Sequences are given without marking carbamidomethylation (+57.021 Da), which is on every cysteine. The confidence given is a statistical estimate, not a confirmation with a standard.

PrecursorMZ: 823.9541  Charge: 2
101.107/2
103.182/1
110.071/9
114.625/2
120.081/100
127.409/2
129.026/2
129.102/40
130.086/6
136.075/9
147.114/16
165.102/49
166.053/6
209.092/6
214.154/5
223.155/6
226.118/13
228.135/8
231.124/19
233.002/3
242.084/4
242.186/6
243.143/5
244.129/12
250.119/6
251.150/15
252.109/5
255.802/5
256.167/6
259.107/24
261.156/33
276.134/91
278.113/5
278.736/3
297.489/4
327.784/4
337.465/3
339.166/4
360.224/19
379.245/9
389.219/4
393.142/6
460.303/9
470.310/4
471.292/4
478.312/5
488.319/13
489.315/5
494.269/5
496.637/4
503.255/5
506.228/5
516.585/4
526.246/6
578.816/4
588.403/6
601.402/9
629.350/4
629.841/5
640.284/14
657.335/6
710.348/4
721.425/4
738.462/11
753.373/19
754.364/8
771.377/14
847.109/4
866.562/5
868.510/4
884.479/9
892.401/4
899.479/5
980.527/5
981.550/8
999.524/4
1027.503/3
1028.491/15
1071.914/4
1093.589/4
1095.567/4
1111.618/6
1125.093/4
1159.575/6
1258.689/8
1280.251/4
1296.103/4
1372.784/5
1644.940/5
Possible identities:
* FQINYDKHIKVNK (high)
Modified residues: none
Formula: C76H119N21O20
Monoisotopic mass: 1645.8940 Da
Error: -0.2 ppm
Cleavages seen: 9 of 12
Observed mass: 1645.894 Da
Peak assignments:
101.107: imm(K)
110.071: imm(H)
120.081: imm(F)
129.102: y1-H2O
130.086: y1-NH3
136.075: imm(Y)
147.114: y1
223.155: internal HI-CO
228.135: internal IN
242.186: internal IK
243.143: y2-H2O
244.129: y2-NH3
250.119: internal NY-CO
251.150: internal HI
259.107: b2-NH3
261.156: y2
276.134: b2
278.113: internal NY
360.224: y3
379.245: internal KHI
389.219: b3
393.142: internal NYD
470.310: y4-H2O
471.292: y4-NH3
478.312: internal HIKV
488.319: y4
494.269: internal DKHI
506.228: internal INYD
601.402: y5
738.462: y6
866.562: y7
1028.491: b8-H2O
1258.689: y10

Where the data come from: Sample conditions: run type: standard. Ions fragmented via HCD. Source: synthetic peptides.